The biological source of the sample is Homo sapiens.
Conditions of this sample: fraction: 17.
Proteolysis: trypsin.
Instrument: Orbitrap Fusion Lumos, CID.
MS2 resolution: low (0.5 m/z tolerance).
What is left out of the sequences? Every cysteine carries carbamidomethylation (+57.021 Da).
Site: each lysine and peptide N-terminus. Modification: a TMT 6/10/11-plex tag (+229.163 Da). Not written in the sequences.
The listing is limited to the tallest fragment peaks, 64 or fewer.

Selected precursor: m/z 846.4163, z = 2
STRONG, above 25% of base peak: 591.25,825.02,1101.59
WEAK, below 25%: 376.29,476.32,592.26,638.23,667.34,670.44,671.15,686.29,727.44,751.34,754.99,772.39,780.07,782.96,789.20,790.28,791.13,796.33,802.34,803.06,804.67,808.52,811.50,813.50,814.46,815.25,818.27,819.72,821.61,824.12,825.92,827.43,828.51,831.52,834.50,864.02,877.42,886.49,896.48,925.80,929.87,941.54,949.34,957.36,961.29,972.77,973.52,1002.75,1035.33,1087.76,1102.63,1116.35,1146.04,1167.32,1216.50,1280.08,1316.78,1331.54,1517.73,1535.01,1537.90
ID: MDDPTVNWSIER
Confidence: almost certain
Mass error: -0.4 ppm
Matched intensity: 44%
Bond coverage: 5 of 11
Source protein: Eukaryotic peptide chain release factor GTP-binding subunit ERF3B (GSPT2, Q8IYD1)
Residues whose order the peaks leave open: P4-T5, V6-E11
Interpreted peaks:
476.32: b_2
591.25: b_3
592.26: b_3+i
670.44: b_4-H2O
789.20: b_5
886.49: y_7-NH3
1101.59: y_9
1102.63: y_9+i
1216.50: y_10
1331.54: y_11
1517.73: b_11